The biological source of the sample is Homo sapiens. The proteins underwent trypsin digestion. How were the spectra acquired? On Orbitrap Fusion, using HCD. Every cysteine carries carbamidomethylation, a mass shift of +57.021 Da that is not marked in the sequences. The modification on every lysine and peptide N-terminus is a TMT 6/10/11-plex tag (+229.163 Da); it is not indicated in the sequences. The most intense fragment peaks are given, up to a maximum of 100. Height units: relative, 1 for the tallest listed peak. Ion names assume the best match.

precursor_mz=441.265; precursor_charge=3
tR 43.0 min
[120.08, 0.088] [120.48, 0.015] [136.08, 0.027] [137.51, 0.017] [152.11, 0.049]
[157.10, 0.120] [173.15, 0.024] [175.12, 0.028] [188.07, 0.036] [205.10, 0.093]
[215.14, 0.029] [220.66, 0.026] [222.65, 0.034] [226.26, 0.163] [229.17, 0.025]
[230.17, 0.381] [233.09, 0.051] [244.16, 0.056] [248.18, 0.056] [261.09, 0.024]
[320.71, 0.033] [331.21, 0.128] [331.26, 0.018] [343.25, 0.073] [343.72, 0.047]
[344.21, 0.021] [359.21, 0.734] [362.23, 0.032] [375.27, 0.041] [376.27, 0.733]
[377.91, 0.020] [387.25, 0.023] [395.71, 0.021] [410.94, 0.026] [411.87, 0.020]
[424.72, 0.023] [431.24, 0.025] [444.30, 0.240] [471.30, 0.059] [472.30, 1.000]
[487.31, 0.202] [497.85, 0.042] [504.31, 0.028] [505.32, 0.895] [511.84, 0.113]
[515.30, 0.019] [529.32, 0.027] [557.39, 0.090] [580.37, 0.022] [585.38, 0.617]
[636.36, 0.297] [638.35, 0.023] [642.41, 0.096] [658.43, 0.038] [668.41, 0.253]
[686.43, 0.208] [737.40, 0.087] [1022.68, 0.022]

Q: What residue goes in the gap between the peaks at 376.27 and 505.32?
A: Measured gap 129.05 versus residue mass 129.04: a match to glutamate (E).

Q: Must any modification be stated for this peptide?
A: The answer is no.

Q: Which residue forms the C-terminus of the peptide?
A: Lysine (K)

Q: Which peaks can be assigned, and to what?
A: 205.10 TM-CO internal, 215.14 LT internal, 230.17 cleaved tag, 233.09 TM internal, 244.16 y2-H2O++, 261.09 ME internal, 331.21 a1, 359.21 b1, 376.27 y1, 444.30 a2, 472.30 b2, 487.31 y2-H2O, 505.32 y2, 557.39 a3, 585.38 b3, 636.36 y3, 658.43 a4, 668.41 b4-H2O, 686.43 b4, 737.40 y4

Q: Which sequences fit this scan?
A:
1. EILTMEK	99%

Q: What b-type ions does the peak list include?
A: b1, b2, b3 and b4.

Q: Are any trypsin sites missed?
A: Missed sites: 0.